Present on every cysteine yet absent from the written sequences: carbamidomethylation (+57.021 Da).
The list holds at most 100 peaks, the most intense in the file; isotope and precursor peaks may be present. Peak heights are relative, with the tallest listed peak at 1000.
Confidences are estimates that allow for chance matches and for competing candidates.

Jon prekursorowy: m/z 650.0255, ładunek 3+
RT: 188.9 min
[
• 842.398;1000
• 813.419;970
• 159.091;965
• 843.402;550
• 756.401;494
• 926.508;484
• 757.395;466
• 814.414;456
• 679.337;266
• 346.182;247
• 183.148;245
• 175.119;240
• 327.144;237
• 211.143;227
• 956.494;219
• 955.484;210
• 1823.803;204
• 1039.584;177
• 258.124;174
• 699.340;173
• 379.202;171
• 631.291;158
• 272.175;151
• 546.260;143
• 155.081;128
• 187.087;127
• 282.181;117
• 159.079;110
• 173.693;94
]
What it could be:
1. AWAELQPLLIGPLAEGNR (firm)
Elemental formula: C89H142N24O25
Theoretical neutral mass: 1947.0578 Da
Precursor error: -1.6 ppm
Share of listed intensity explained: 52%
Neutral mass: 1947.055 Da
Peak identities:
155.081: int(GP)
159.091: imm. W
175.119: y1+
183.148: int(PL-CO)
211.143: int(PL)
258.124: b2+
282.181: int(PLA)
346.182: y3+
546.260: y5+
699.340: b6+
756.401: y7+
813.419: y8+
926.508: y9+
1039.584: y10+

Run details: This sample is of Pseudomonas aeruginosa PAO1 origin. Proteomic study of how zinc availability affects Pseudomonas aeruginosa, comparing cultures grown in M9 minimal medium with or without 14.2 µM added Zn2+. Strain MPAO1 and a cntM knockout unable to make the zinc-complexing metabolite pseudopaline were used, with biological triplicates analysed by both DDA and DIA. Experimental condition: material: cells; medium: M9 minimal medium; time: 16 h (mid-log phase). Proteins were proteolysed with trypsin. Spectra from Q Exactive.